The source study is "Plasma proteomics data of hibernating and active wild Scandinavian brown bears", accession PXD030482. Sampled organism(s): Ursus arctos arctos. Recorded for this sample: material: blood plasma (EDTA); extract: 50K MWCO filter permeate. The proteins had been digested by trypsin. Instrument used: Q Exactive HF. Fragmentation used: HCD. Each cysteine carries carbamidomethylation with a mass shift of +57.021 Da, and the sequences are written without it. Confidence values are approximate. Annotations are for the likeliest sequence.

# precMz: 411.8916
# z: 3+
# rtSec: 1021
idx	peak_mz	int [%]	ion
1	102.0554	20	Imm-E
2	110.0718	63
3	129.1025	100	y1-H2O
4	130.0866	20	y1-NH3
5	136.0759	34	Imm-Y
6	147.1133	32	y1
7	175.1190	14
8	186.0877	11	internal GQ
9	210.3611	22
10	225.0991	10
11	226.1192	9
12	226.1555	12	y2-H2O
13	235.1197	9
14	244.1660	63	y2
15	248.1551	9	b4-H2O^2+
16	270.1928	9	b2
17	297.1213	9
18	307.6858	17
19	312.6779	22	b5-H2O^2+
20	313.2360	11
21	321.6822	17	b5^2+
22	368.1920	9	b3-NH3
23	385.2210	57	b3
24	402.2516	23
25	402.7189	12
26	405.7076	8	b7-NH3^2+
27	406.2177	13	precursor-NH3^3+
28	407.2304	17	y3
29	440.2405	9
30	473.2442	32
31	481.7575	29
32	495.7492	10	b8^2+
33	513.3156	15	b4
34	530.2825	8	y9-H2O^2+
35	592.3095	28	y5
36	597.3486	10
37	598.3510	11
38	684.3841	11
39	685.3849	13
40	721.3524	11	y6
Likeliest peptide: RLDKEGQYPK [high]
Chemical formula: C54H88N16O17
Mass error: +1.3 ppm
Explained intensity: 62%
Backbone bonds with an ion: 7 of 9
Measured neutral mass: 1232.653 Da